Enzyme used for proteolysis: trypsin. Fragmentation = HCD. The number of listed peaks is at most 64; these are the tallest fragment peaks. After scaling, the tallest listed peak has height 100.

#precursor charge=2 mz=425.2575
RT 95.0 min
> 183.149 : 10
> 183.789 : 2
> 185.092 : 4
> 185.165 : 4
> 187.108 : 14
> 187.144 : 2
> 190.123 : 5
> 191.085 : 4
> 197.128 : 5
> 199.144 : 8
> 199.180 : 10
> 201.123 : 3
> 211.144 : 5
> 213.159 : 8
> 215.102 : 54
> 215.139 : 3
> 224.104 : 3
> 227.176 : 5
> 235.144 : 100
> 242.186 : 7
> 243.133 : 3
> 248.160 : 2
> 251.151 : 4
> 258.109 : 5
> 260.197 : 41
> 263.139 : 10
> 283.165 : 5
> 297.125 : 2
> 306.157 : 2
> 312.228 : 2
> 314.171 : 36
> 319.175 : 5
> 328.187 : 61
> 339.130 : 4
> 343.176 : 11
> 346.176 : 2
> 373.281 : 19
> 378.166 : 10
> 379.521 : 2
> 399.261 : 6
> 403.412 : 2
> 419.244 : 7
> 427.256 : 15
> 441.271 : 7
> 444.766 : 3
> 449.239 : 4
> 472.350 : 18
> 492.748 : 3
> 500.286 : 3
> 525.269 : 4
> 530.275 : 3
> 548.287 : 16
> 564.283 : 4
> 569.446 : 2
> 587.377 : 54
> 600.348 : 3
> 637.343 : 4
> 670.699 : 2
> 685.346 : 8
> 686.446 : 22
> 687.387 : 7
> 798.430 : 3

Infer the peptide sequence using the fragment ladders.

The precursor's neutral mass is 848.500 Da, given m/z 425.2575 and charge 2+.

y ions in order from the C-terminus, measured from water plus a proton (19.018):
y2 260.197: +241.179 = tentatively K + L/I, order unknown
y3 373.281: +113.084 = L/I
y4 472.350: +99.069 = V
y5 587.377: +115.027 = D
y6 686.446: +99.069 = V
What remains between the final y ion and the whole peptide (MH+)? 163.06 = Y

b ions in order from the N-terminus, measured from a proton (1.007):
b2 263.139: +262.132 = tentatively V + Y, order unknown
b3 378.166: +115.027 = D

These singly charged ions give only part of the sequence: YVDVL[241.179 Da]. L stands for leucine or isoleucine, which have the same mass.

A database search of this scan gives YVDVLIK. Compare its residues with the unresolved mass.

IK weighs 241.179, for the gap of 241.179.
Calculated mass 848.501 Da; observed 848.500 Da.

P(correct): 99%
Interpreted peaks:
260.197: y2 +IK
373.281: y3 +L
472.350: y4 +V
587.377: y5 +D
686.446: y6 +V
263.139: b2 +YV
378.166: b3 +D
242.186: y2-H2O
235.144: a2
185.165: internal VL-CO
187.108: internal VD-CO
199.180: internal LI-CO
213.159: internal VL
215.102: internal VD
227.176: internal LI
314.171: internal VDV
328.187: internal DVL
427.256: internal VDVL
441.271: internal DVLI